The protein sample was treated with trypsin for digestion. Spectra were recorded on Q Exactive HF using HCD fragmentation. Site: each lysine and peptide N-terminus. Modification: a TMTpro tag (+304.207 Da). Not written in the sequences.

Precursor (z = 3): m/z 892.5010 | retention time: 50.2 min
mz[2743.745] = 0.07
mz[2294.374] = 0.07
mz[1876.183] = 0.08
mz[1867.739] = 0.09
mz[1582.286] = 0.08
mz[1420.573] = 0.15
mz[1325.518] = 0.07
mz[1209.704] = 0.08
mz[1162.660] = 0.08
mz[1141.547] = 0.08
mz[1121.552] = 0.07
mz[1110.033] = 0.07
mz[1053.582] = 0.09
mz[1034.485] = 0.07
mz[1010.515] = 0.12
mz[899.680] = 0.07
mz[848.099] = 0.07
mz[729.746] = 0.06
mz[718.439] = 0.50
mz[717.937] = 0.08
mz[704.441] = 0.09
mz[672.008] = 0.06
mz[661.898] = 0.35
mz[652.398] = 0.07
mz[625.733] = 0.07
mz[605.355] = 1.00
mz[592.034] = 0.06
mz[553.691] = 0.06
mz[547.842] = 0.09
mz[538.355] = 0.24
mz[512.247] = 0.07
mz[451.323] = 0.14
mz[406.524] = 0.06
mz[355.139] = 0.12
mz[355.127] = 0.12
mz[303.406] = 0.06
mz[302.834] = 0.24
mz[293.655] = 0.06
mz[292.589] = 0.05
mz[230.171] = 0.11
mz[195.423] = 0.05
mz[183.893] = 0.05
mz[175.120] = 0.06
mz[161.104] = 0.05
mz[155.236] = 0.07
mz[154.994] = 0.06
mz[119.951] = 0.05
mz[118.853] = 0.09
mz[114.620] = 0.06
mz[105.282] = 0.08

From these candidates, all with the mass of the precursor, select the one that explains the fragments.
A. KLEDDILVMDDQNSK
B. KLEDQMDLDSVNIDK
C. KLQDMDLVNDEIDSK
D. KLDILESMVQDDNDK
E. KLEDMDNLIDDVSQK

A
Number of matched b and y ions: 10 for A, 2 for B, 3 for C, 2 for D and 2 for E.

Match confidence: 0.99
Assignments: 451.323 [y1]; 538.355 [y2]; 652.398 [y3]; 1010.515 [y6]; 1141.547 [y7]; 547.842 [b4^2+]; 1209.704 [b5]; 605.355 [b5^2+]; 661.898 [b6^2+]; 718.439 [b7^2+]